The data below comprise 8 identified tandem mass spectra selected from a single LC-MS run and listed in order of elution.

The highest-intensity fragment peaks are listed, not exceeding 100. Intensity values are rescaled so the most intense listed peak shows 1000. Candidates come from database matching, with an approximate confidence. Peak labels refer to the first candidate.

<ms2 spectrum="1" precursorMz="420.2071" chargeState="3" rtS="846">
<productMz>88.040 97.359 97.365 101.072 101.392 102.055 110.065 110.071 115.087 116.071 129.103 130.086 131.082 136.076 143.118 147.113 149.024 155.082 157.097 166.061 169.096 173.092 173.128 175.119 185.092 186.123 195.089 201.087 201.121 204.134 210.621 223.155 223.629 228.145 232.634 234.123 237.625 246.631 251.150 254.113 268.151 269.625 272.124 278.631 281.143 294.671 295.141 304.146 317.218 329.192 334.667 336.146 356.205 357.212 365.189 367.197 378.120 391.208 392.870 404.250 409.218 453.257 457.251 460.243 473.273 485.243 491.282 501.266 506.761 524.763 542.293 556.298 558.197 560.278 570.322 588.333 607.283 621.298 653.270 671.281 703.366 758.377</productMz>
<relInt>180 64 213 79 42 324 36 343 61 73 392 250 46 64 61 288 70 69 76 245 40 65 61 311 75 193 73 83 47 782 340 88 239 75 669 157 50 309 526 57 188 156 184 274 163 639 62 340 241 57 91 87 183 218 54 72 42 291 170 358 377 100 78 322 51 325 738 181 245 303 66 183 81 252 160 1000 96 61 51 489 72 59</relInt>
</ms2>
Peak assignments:
y1 +K 147.113
y2 +G 204.134
y3 +I 317.218
y4 +S 404.250
y5 +S 491.282
y6 +P 588.333
y6++ 294.671
y7 +D 703.366
b2 +IH 251.150
b4 +GT 409.218
b5++ +M(ox) 278.631
b6 +D 671.281
b6++ 336.146
y1-H2O 129.103
y1-NH3 130.086
y2-H2O 186.123
y5-H2O 473.273
y6-H2O 570.322
b4-H2O 391.208
b5-H2O++ 269.625
b6-CH4SO 607.283
b6-H2O 653.270
a2 223.155
int PS-CO 157.097
int PS 185.092
int HG 195.089
int PSS-H2O 254.113
int PSS 272.124
imm D 88.040
imm H 110.071
Ranking:
* IHGTM(ox)DPSSIGK: high
Modifications: oxidation on M5
Chemical formula: C52H87N15O19S
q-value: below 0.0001
Taxon: Paracoccus denitrificans

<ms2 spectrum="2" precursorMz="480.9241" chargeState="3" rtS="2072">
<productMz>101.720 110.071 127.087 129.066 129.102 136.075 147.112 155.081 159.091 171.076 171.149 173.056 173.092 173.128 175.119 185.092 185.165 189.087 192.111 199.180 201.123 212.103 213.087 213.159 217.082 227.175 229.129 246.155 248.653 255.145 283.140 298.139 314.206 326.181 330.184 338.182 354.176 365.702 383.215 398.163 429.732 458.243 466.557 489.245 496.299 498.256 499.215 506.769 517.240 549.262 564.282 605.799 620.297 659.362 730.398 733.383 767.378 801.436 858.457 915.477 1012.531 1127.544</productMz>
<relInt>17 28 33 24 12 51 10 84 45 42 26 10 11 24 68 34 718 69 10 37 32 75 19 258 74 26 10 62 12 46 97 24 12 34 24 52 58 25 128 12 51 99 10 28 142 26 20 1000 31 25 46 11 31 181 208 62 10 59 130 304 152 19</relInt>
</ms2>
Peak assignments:
y1 +R 175.119
y2 +A 246.155
y3 +H 383.215
y3++ 192.111
y4 +L 496.299
y4++ 248.653
y5 +Y 659.362
y5++ 330.184
y6 +A 730.398
y6++ 365.702
y7 +A 801.436
y8 +G 858.457
y8++ 429.732
y9 +G 915.477
y9++ 458.243
y10 +P 1012.531
y10++ 506.769
y11++ +D 564.282
b2 +IV 213.159
b3 +T 314.206
y2-NH3 229.129
y10-NH3++ 498.256
y12-H2O++ 605.799
a2 185.165
int PG-CO 127.087
int GA 129.066
int PG 155.081
int VT-CO 173.128
int DP-CO 185.092
int TD-CO 189.087
int VT 201.123
int PGG 212.103
int DP 213.087
int TD 217.082
int PGGA 283.140
int PGGAA 354.176
int PGGAAY 517.240
imm H 110.071
imm Y 136.075
Ranking:
* IVTDPGGAAYLHAR: high
Modifications: none
Chemical formula: C64H101N19O19
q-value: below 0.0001
Taxon: Paracoccus denitrificans

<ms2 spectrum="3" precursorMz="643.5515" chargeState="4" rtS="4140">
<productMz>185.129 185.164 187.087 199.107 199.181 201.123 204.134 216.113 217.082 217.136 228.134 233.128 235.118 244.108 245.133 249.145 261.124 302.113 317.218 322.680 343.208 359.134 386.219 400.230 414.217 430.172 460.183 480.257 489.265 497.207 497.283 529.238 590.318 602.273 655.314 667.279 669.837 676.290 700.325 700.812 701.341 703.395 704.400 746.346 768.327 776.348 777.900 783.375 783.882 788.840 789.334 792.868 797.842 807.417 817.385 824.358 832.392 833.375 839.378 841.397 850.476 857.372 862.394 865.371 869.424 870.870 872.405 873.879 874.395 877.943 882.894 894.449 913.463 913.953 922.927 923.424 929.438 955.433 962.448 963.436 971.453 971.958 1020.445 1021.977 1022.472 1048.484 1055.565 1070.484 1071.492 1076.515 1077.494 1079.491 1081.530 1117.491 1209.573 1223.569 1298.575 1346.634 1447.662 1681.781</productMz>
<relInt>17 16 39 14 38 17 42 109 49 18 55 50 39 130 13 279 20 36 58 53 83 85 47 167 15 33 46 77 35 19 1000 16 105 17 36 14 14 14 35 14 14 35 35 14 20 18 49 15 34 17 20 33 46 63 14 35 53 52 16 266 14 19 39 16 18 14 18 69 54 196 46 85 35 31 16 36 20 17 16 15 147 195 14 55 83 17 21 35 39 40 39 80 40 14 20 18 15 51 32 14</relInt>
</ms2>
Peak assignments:
y3 +PAR 343.208
y4 +G 400.230
y5 +P 497.283
y5++ 249.145
y6++ +F 322.680
y7 +Y 807.417
y8 +S 894.449
y10 +EW 1209.573
y11 +H 1346.634
y12 +T 1447.662
y13++ +H 792.868
y14 +P 1681.781
y14++ 841.397
y15++ +Y 922.927
y16++ +P 971.453
y17++ +T 1021.977
y18++ +D 1079.491
b3 +VAG 228.134
b4 +W 414.217
b5 +D 529.238
b13++ 746.346
b14++ +W 839.378
b15++ +S 882.894
y5-NH3 480.257
y14-H2O++ 832.392
y16-H2O++ 962.448
y18-H2O++ 1070.484
b8-H2O 872.405
b15-H2O++ 873.879
a4 386.219
int TP 199.107
int GW-CO 216.113
int DT 217.082
int PY-CO 233.128
int PH 235.118
int GW 244.108
int PY 261.124
int WD 302.113
int GWD 359.134
int AGWD 430.172
int GWDT 460.183
y16++ isotope 971.958
y17++ isotope 1022.472
Ranking:
* VAGWDTPYPHTHEWSYFPGPAR: high
Modifications: none
Chemical formula: C122H159N31O32
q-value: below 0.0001
Taxon: Paracoccus denitrificans

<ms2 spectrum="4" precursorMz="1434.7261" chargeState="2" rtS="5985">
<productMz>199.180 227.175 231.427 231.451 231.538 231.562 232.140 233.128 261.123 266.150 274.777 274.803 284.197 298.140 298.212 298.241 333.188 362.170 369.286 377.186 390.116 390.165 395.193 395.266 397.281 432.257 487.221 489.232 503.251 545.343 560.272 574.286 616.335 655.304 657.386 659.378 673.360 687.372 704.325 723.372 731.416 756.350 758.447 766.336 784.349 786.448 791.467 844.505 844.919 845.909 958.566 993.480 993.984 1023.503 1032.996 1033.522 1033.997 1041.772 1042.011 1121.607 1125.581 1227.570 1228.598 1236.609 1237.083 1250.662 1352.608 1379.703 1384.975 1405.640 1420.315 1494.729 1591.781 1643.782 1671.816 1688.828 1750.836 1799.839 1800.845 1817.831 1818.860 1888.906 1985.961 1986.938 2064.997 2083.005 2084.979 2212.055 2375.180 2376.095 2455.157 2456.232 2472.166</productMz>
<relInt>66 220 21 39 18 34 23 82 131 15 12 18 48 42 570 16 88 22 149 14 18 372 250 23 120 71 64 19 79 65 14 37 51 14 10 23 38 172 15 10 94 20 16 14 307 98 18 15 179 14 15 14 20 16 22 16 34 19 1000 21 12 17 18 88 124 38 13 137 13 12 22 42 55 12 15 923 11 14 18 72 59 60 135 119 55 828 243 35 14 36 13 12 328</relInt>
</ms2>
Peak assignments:
y2 +GR 232.140
y3 +T 333.188
y4 +V 432.257
y5 +L 545.343
y6 +W 731.416
y7 +I 844.505
y9 +YN 1121.607
y10 +E 1250.662
y11 +E 1379.703
y12 +D 1494.729
y13 +P 1591.781
y14 +P 1688.828
y14++ 844.919
y16 +AE 1888.906
y17 +P 1985.961
y17++ 993.480
y18 +P 2083.005
y18++ 1042.011
y19 +E 2212.055
y21 +PY 2472.166
y21++ 1236.609
b2 +II 227.175
b3 +A 298.212
b4 +V 397.281
b6 +PY 657.386
b7 +E 786.448
y14-NH3 1671.816
y15-H2O 1799.839
y15-NH3 1800.845
y18-H2O 2064.997
y18-H2O++ 1032.996
y21-NH3 2455.157
y21-H2O++ 1227.570
a2 199.180
a4 369.286
a7 758.447
int PY-CO 233.128
int PY 261.123
int PPA 266.150
int IAV 284.197
int PAE 298.140
int PYE 390.165
int EPPA 395.193
int PYEP 487.221
int VPYE 489.232
int PYEPPA 655.304
y17++ isotope 993.984
Ranking:
* IIAVPYEPPAEPPDEEYNIWLVTGR: high
Modifications: none
Chemical formula: C134H198N30O40
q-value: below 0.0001
Taxon: Paracoccus denitrificans

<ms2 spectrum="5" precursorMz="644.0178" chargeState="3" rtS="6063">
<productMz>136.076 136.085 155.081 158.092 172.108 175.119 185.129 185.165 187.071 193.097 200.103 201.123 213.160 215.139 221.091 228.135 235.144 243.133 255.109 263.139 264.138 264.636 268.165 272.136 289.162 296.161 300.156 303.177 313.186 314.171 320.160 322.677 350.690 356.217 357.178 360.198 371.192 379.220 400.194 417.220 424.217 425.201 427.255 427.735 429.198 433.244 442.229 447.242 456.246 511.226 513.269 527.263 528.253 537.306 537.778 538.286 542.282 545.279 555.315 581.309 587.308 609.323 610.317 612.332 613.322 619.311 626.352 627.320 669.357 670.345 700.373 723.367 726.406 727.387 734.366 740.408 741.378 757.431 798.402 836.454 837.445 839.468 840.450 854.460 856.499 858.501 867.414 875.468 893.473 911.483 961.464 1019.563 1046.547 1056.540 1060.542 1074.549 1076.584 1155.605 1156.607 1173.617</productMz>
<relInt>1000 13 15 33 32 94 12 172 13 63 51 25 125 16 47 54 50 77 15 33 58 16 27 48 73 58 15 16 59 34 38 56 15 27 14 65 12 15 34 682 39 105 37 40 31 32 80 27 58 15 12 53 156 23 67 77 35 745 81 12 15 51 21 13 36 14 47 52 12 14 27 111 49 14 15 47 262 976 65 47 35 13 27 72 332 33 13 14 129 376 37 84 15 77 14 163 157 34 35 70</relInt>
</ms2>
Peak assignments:
y1 +R 175.119
y2 +N 289.162
y3 +A 360.198
y4 +G 417.220
y5 +Q 545.279
y6++ +V 322.677
y7 +L 757.431
y7++ 379.220
y8 +V 856.499
y9 +Y 1019.563
y10 +G 1076.584
b2 +QA 200.103
b3 +L 313.186
b4 +E 442.229
b5 +I 555.315
b6 +A 626.352
b7 +D 741.378
b8 +I 854.460
b9 +G 911.483
b10 +Y 1074.549
b11 +V 1173.617
y1-NH3 158.092
y2-NH3 272.136
y4-NH3 400.194
y5-NH3 528.253
y6-NH3 627.320
y7-NH3 740.408
y8-NH3 839.468
b3-NH3 296.161
b4-H2O 424.217
b4-NH3 425.201
b5-H2O 537.306
b5-NH3 538.286
b6-NH3 609.323
b7-H2O 723.367
b8-H2O 836.454
b9-H2O 893.473
b10-H2O 1056.540
b11-H2O 1155.605
a2 172.108
a10 1046.547
int AL 185.129
int VL-CO 185.165
int AD 187.071
int GY-CO 193.097
int VL 213.160
int LE-CO 215.139
int GY 221.091
int VQ 228.135
int YV-CO 235.144
int LE 243.133
int YV 263.139
int IAD 300.156
int ALE 314.171
int GYV 320.160
int LEI 356.217
int ADIG 357.178
int ALEI 427.255
int EIAD 429.198
int IGYV 433.244
imm Y 136.076
b11-H2O isotope 1156.607
Ranking:
* QALEIADIGYVLVQGANR: high
Modifications: none
Chemical formula: C85H140N24O27
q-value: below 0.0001
Taxon: Paracoccus denitrificans

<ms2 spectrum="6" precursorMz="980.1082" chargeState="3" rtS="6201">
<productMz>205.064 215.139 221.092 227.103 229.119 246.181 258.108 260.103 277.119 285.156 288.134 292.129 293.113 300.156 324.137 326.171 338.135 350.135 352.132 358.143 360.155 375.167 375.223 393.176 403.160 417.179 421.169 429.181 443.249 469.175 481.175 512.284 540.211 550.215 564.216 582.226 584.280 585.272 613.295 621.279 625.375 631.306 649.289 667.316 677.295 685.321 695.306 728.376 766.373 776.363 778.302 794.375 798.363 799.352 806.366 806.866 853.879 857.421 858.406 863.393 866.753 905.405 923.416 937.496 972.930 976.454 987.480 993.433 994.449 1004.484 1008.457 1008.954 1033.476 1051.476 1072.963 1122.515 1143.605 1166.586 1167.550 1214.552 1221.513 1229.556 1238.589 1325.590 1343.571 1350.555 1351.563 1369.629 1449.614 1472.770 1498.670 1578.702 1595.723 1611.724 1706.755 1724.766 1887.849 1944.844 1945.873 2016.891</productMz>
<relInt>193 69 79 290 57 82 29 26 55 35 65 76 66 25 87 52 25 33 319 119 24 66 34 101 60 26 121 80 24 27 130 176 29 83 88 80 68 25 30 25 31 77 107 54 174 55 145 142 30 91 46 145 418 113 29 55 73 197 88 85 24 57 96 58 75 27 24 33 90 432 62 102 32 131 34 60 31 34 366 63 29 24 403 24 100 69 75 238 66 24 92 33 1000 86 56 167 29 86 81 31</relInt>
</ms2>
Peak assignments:
y2 +VK 246.181
y3 +E 375.223
y4 +H 512.284
y6 +CL 728.376
y7 +E 857.421
y8 +F 1004.484
y9 +Y 1167.550
y9++ 584.280
y10 +A 1238.589
y11 +M 1369.629
y11++ 685.321
y12 +E 1498.670
y13 +P 1595.723
y13++ 798.363
y14 +E 1724.766
y16 +GY 1944.844
y16++ 972.930
y17++ +A 1008.457
y18++ +E 1072.963
y19++ +V 1122.515
y21++ +TL 1229.556
b2 +M[+15.9949]G 205.064
b3 +F 352.132
b4 +E 481.175
b5 +T 582.226
b6 +L 695.306
b7 +V 794.375
b8 +E 923.416
b9 +A 994.449
b10 +G 1051.476
b11 +Y 1214.552
b12 +E 1343.571
y13-NH3 1578.702
y14-H2O 1706.755
y14-H2O++ 853.879
b3-CH4SO 288.134
b4-CH4SO 417.179
b5-H2O 564.216
b6-CH4SO 631.306
b6-H2O 677.295
b7-H2O 776.363
b8-H2O 905.405
b9-H2O 976.454
b10-CH4SO 987.480
b10-H2O 1033.476
a3 324.137
a6 667.316
int TL 215.139
int GY 221.092
int EP 227.103
int VE 229.119
int EAG 258.108
int FE 277.119
int AGY 292.129
int YE 293.113
int VEA 300.156
int GYE 350.135
int PEM 358.143
int EAGY 421.169
int PEMA 429.181
int ETLV 443.249
y17++ isotope 1008.954
Ranking:
* M[+15.9949]GFETLVEAGYEPEMAYFECLHEVK: fairly high
Taxon: Paracoccus denitrificans

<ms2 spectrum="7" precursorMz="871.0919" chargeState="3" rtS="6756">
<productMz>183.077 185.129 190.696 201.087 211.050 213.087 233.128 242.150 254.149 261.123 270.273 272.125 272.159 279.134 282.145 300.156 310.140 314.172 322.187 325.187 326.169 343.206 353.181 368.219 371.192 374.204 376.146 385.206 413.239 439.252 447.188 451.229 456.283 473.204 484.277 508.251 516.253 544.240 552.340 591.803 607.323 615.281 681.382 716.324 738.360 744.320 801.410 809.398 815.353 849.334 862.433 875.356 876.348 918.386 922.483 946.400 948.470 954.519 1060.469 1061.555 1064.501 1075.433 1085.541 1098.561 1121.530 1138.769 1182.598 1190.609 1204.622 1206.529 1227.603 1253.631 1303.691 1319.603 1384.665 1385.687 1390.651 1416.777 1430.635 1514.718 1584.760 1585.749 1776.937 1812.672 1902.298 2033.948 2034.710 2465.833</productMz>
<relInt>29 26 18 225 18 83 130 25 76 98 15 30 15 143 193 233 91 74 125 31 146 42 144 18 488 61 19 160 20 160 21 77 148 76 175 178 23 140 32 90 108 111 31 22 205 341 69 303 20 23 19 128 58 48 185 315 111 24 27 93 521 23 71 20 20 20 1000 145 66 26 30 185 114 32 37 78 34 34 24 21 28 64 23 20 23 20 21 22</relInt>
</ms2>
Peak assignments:
y2 +FR 322.187
y3 +E 451.229
y4 +G 508.251
y5 +V 607.323
y6 +M 738.360
y7 +A 809.398
y8 +L 922.483
y9 +Y 1085.541
y10 +P 1182.598
y10++ 591.803
y11 +A 1253.631
y12 +M 1384.665
y14 +AE 1584.760
y19++ 1064.501
b2 +EA 201.087
b3 +V 300.156
b4 +A 371.192
b5 +I 484.277
b12 1227.603
b2-H2O 183.077
b3-H2O 282.145
b4-H2O 353.181
a3 272.159
a5 456.283
int AI 185.129
int PY-CO 233.128
int AVA 242.150
int PY 261.123
int AAE 272.125
int PPD 310.140
int PDYA 447.188
int PPDY 473.204
int PPDYA 544.240
int PPDYAA 615.281
Ranking:
* EAVAIPPDYAAEMAPYLAMVGEFR: high
Modifications: none
Chemical formula: C119H179N27O35S2
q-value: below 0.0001
Taxon: Paracoccus denitrificans
Probably mixed in: PDLLIELFSEEIPAR (2+), giving b2 213.087, b3 326.169, b4 439.252, b5 552.340, b6 681.382, y7 801.410, y10 1190.609, y11 1303.691, y12 1416.777

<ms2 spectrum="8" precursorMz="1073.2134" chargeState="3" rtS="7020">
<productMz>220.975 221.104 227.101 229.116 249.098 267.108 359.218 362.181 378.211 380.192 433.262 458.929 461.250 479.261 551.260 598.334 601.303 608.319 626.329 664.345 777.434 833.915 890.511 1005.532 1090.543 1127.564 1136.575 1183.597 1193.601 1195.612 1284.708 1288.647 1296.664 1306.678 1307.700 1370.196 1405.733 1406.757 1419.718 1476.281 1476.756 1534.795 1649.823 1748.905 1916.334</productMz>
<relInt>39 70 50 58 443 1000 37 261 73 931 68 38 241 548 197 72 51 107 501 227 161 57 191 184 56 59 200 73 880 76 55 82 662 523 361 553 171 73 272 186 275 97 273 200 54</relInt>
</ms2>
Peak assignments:
y5 551.260
y6 +I 664.345
y7 +I 777.434
y8 +I 890.511
y9 +D 1005.532
y10 +M 1136.575
y11 +G 1193.601
y12 +L 1306.678
y13 +V 1405.733
y14 +E 1534.795
y15 +D 1649.823
y16 +V 1748.905
y21++ 1183.597
y23++ +PE 1296.664
y24++ +F 1370.196
y25++ +V 1419.718
y26++ +I 1476.281
b2 +EH 267.108
b3 +I 380.192
b4 +V 479.261
b5 +F 626.329
b2-H2O 249.098
b3-H2O 362.181
b4-H2O 461.250
b5-H2O 608.319
b14-NH3++ 833.915
a5 598.334
int PE 227.101
int EV 229.116
Ranking:
* EHIVFPEINFDKVDEVLGMDIIICTTAR: fairly high
Taxon: Paracoccus denitrificans

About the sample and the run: Species of origin: Paracoccus denitrificans SD1. The study asks which enzymes let Paracoccus denitrificans grow on the PET monomer ethylene glycol. Label-free whole-cell proteomics compared cells grown on ethylene glycol with cells grown on glyoxylate, and also profiled laboratory-evolved strains grown on ethylene glycol. Conditions of this sample: material: cells. Cleaved with trypsin. Instrument and fragmentation method: Orbitrap Exploris 480, HCD.